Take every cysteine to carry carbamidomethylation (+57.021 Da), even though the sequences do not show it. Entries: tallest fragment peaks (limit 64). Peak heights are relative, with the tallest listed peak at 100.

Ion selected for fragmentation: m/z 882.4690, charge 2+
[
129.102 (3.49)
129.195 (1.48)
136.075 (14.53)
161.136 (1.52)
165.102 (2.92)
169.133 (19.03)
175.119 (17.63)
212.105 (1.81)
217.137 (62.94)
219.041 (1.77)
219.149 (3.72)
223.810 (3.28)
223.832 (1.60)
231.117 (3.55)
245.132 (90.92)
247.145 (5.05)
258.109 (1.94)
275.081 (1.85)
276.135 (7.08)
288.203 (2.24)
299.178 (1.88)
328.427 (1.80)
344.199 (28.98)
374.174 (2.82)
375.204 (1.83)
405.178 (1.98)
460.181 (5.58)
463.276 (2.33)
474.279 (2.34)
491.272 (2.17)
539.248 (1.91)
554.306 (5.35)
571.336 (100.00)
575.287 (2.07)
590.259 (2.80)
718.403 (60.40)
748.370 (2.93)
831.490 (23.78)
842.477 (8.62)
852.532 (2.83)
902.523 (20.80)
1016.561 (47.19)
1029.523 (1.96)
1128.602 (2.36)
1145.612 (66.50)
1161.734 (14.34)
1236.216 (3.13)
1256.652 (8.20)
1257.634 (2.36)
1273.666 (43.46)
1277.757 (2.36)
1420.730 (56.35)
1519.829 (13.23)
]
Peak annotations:
571.336  y4
245.132  b2
1145.612  y9
217.137  a2
718.403  y5
1420.730  y11
1016.561  y8
1273.666  y10
344.199  b3
831.490  y6
902.523  y7
175.119  y1
1256.652  y10-NH3
276.135  FQ internal
554.306  y4-NH3
247.145  VF internal
219.149  VF-CO internal
231.117  MV internal
748.370  b6
474.279  y3
463.276  a4
288.203  y2
491.272  b4
405.178  FQE internal
258.109  QE internal
375.204  VFQ internal
Possible peptides:
1. IMVFQENALFPWLR 99%
Mods: none; Elemental formula: C85H126N20O19S; Monoisotopic mass: 1762.9229 Da; Error: +0.3 ppm; Matched intensity: 84%; Source protein: ABC uptake transporter, ATP-binding protein (NVIE_025900, A0A060HTU7); Position in protein: 87-100; Protein's organism: Nitrososphaera viennensis; Neutral mass: 1762.923 Da; Order not shown by the fragments: I1-M2

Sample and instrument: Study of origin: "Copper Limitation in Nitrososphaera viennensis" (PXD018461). Sample organism: Nitrososphaera viennensis EN76. Sample details: strain: EN76; material: cells; treatment: copper limitation (TETA chelator); time: 13 days; extract: TRIzol protein extract. Digestion enzyme: trypsin. For these measurements the instrument was Q Exactive Plus. The software merged each recognised isotope cluster into one peak at charge 1.